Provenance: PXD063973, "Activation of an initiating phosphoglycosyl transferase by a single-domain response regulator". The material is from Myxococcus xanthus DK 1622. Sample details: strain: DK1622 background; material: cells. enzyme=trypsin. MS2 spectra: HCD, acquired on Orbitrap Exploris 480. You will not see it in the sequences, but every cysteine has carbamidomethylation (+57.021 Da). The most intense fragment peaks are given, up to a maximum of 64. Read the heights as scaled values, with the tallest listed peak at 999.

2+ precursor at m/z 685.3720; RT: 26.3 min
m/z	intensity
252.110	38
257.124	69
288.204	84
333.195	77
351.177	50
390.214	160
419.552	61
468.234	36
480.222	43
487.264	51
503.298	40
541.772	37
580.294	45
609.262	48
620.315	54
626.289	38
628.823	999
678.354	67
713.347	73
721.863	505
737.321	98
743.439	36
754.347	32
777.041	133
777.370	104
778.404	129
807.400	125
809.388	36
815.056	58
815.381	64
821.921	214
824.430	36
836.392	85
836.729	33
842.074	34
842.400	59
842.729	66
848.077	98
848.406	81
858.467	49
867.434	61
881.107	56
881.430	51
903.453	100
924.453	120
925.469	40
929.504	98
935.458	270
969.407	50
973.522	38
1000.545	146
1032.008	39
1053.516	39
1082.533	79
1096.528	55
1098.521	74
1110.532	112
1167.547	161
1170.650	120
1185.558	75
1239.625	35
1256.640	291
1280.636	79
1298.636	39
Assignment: AQGLAADQLVDLR - 90%
Bond coverage: 7 of 12
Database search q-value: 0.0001
Protein: Oxidoreductase alpha (Molybdopterin) subunit (MXAN_4341, Q1D4A9)
Location: 708-720
Stretches of unproven order: A1-Q2, Q8-D11, L12-R13
Explained peaks:
252.110	38	?
257.124	69	b3
288.204	84	y2
333.195	77	?
351.177	50	?
390.214	160	?
419.552	61	?
468.234	36	?
480.222	43	?
487.264	51	?
503.298	40	?
541.772	37	?
580.294	45	?
609.262	48	?
620.315	54	?
626.289	38	?
628.823	999	?
678.354	67	?
713.347	73	?
721.863	505	?
737.321	98	?
743.439	36	y6
754.347	32	?
777.041	133	?
777.370	104	?
778.404	129	?
807.400	125	?
809.388	36	?
815.056	58	?
815.381	64	?
821.921	214	?
824.430	36	?
836.392	85	?
836.729	33	?
842.074	34	?
842.400	59	?
842.729	66	?
848.077	98	?
848.406	81	?
858.467	49	y7
867.434	61	?
881.107	56	?
881.430	51	?
903.453	100	?
924.453	120	?
925.469	40	?
929.504	98	y8
935.458	270	?
969.407	50	?
973.522	38	?
1000.545	146	y9
1032.008	39	?
1053.516	39	?
1082.533	79	b11
1096.528	55	?
1098.521	74	?
1110.532	112	?
1167.547	161	?
1170.650	120	y11
1185.558	75	?
1239.625	35	?
1256.640	291	?
1280.636	79	?
1298.636	39	?
Further peaks fit a co-eluting peptide: VVVNHEEQYSIWPADRENALGWK/4 at m/z 685.84, with y3 390.214, y4 503.298, b6 678.354, b7 807.400, b8 935.458, y8 973.522, b9 1098.521, b10 1185.558, y11 1256.640, b11 1298.636